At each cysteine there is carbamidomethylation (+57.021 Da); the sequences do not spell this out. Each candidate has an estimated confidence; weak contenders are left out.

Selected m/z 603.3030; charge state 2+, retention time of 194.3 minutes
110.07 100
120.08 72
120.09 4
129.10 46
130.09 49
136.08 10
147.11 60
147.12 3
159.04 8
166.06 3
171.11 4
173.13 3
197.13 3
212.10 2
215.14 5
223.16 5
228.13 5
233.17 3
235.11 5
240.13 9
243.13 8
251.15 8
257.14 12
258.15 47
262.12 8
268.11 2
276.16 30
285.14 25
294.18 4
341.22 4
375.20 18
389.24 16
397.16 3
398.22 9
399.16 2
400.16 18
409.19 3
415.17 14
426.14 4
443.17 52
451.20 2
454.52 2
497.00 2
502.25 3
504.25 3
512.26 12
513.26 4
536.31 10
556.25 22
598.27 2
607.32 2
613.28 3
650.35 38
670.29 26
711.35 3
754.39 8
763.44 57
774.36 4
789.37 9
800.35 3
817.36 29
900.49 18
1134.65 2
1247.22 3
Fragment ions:
mz,ion
110.07,imm H
120.08,imm F
129.10,y1-H2O
130.09,y1-NH3
147.11,y1
159.04,b1
215.14,int LE-CO
223.16,int HI-CO
228.13,int IN
243.13,int LE
251.15,int HI
257.14,int FH-CO
258.15,y2-H2O
262.12,int NF
276.16,y2
285.14,int FH
375.20,int INF
389.24,y3
398.22,int FHI
415.17,a3
443.17,b3
504.25,int NFLE
512.26,int FHIN
536.31,y4
556.25,b4
650.35,y5
670.29,b5
763.44,y6
789.37,a6
817.36,b6
900.49,y7
Sequence: (carb)-DFHINFLEK
Estimated probability: 99%
Monoisotopic mass: 1204.5877 Da
Precursor mass error: +3.1 ppm
Bonds covered: 8 of 8
Organism: Homo sapiens
Order not fixed by the main ion series: none

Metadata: The sample analysed here came from Homo sapiens. Sample conditions: strain: HEK293T; material: cells; method: Q Exactive, data-dependent MS/MS. Enzyme: trypsin. Dissociation method: HCD.